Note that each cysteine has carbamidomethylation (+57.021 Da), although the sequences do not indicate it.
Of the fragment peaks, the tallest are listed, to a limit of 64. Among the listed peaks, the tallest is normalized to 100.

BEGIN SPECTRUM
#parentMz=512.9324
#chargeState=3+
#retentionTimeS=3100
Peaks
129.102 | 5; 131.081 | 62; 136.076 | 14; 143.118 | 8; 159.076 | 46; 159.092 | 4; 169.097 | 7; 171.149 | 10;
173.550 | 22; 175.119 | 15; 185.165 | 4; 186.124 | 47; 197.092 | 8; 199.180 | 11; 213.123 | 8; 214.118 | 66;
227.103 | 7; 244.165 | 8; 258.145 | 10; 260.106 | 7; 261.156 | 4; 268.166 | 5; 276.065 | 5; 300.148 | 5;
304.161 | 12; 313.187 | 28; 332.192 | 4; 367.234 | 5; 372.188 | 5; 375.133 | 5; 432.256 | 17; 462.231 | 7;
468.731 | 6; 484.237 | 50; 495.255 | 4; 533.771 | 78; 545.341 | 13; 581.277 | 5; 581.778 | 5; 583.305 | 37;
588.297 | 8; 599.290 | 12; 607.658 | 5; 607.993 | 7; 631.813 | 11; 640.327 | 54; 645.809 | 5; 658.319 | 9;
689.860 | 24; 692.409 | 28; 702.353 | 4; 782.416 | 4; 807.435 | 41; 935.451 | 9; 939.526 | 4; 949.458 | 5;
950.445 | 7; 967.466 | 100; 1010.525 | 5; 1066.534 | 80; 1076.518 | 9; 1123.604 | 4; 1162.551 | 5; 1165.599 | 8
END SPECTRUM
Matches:
#1 SAVNVVCDFLKER: 99%
Modified residues: only the fixed ones | Chemical formula: C66H109N19O21S | Precursor error: -0.8 ppm | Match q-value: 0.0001 | Precursor neutral mass: 1535.775 Da
Ions assigned:
131.08,a2
159.08,b2
175.12,y1
186.12,internal-VN-CO
214.12,internal-VN
258.15,b3
260.11,internal-VC
276.07,internal-CD
304.16,y2
313.19,internal-VNV
372.19,b4
375.13,internal-VCD
432.26,y3
484.24,y7^2
533.77,y8^2
545.34,y4
583.31,y9^2
631.81,y10-NH3^2
640.33,y10^2
689.86,y11^2
692.41,y5
807.44,y6
949.46,y7-H2O
950.45,y7-NH3
967.47,y7
1066.53,y8
1165.60,y9

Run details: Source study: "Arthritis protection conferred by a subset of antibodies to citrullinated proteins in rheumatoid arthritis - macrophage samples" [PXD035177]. Species sampled: Mus musculus. LPS-stimulated macrophage membrane/cytosolic protein extract immunoprecipitated with biotinylated antibodies on streptavidin beads; DTT/iodoacetamide, trypsin digestion, C18 desalting; nanoLC C18 50 cm, 80 min gradient, Orbitrap Fusion Lumos. Sample details: material: macrophage protein extract; treatment: LPS stimulation overnight; dose: 500 ng/ml LPS; extract: immunoprecipitation with biotinylated monoclonal antibody. Protease: trypsin. Peptides were fragmented with HCD and the spectra were recorded on Orbitrap Fusion Lumos.